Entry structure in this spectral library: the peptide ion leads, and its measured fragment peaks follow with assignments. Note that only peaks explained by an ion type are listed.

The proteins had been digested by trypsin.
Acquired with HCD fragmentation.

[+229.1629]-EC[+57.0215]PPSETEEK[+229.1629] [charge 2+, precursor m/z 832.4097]
230.169 999 cleaved tag
331.216 155 a1
359.211 337 b1
376.273 483 y1
491.245 128 a2
505.314 205 y2
519.240 216 b2
573.294 100 y8^2
616.292 40 b3
634.356 49 y3
735.404 109 y4
823.407 28 p-H2O^2
864.448 27 y5
929.419 64 b6
951.477 46 y6
1048.527 125 y7
1145.580 199 y8
1159.504 34 b8
1288.557 28 b9
1305.611 48 y9
Confidence in the match: high

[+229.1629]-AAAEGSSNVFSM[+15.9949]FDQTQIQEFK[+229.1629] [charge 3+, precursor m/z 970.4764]
120.080 687 imm. F
212.102 86 internal QT-H2O
230.112 105 internal QT
230.169 999 cleaved tag
240.096 77 internal QE-H2O
244.091 103 internal DQ
258.107 96 internal QE
301.205 91 b1
372.242 102 b2
376.273 806 y1
443.279 166 b3
523.341 473 y2
572.320 266 b4
629.340 238 b5
652.381 342 y3
716.371 227 b6
762.430 79 y4-H2O
763.412 175 y4-NH3
780.438 474 y4
785.392 137 b7-H2O
803.403 211 b7
889.447 125 a8
893.522 284 y5
899.435 117 b8-H2O
917.444 800 b8
988.520 139 a9
1004.554 80 y6-NH3
1016.512 466 b9
1122.625 82 y7
1163.582 212 b10
1232.600 104 b11-H2O
1250.605 108 b11
Confidence in the match: high

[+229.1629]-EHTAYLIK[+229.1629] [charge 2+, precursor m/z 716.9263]
110.070 282 imm. H
136.075 51 imm. Y
230.169 999 cleaved tag
239.112 105 internal HT
310.149 49 internal HTA
331.216 293 a1
336.153 57 internal TAY
359.210 561 b1
376.273 608 y1
468.274 176 a2
473.211 47 internal HTAY
489.356 376 y2
496.268 330 b2
528.819 50 y7-H2O^2
569.320 97 a3
579.305 63 b3-H2O
597.314 259 b3
602.439 309 y3
640.357 85 a4
650.341 92 b4-H2O
668.351 462 b4
707.919 124 p-H2O^2
765.500 335 y4
803.419 185 a5
813.403 44 b5-H2O
831.413 514 b5
836.537 289 y5
916.503 84 a6
926.485 41 b6-H2O
937.584 258 y6
944.496 423 b6
1029.587 48 a7
1057.578 169 b7
1074.642 152 y7
Confidence in the match: high

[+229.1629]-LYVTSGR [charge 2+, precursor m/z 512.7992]
112.086 152 imm. R-NH3
136.075 386 imm. Y
158.091 447 y1-NH3
175.118 433 y1
189.085 36 internal TS
201.122 44 internal VT
215.113 179 y2-NH3
230.169 999 cleaved tag
232.139 85 y2
235.143 188 internal YV-CO
263.137 136 internal YV
302.144 114 y3-NH3
315.257 225 a1
319.170 48 y3
343.252 480 b1
346.173 34 internal YVT-H2O
364.185 62 internal YVT
403.192 97 y4-NH3
420.218 133 y4
478.319 110 a2
502.258 48 y5-NH3
503.795 37 p-H2O^2
506.314 720 b2
519.285 102 y5
577.388 89 a3
605.381 315 b3
665.321 43 y6-NH3
682.347 270 y6
688.417 102 b4-H2O
706.429 135 b4
Confidence in the match: high

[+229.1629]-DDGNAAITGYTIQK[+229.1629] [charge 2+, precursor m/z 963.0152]
136.075 65 imm. Y
230.169 869 cleaved tag
322.137 41 internal TGY
345.195 210 b1
376.273 485 y1
423.184 38 internal TGYT
460.221 564 b2
486.321 42 y2-H2O
487.304 64 y2-NH3
504.331 485 y2
517.242 88 b3
603.290 136 a4
617.414 214 y3
631.284 407 b4
674.326 237 a5
702.320 594 b5
718.460 270 y4
745.361 127 a6
756.331 48 b6-NH3
773.357 999 b6
858.447 120 a7
881.523 116 y5
886.440 470 b7
938.542 294 y6
954.011 118 p-H2O^2
954.501 141 p-NH3^2
969.478 42 b8-H2O
987.489 156 b8
1039.590 409 y7
1044.507 233 b9
1152.676 165 y8
1179.574 145 a10
1207.571 184 b10
1223.708 151 y9
1290.608 90 b11-H2O
1294.744 53 y10
1308.611 130 b11
1408.795 39 y11
1421.703 75 b12
1465.815 73 y12
1549.756 53 b13
1580.844 53 y13
Confidence in the match: high

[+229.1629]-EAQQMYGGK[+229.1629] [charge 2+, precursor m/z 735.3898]
136.075 42 imm. Y
200.102 37 internal AQ
230.169 999 cleaved tag
257.123 34 internal QQ
328.160 53 internal AQQ
331.216 226 a1
359.211 399 b1
376.273 182 y1
402.253 90 a2
430.247 242 b2
433.294 102 y2
490.316 260 y3
530.310 112 a3
558.305 300 b3
653.377 246 y4
658.368 104 a4
686.362 317 b4
784.417 145 y5
789.407 40 a5
817.401 138 b5
818.404 141 b5+i
895.449 53 y6-NH3
896.452 56 y6-NH3+i
912.472 72 y6
952.467 25 a6
980.466 49 b6
1037.488 27 b7
1038.491 28 b7+i
1040.529 21 y7
1111.568 39 y8
Confidence in the match: high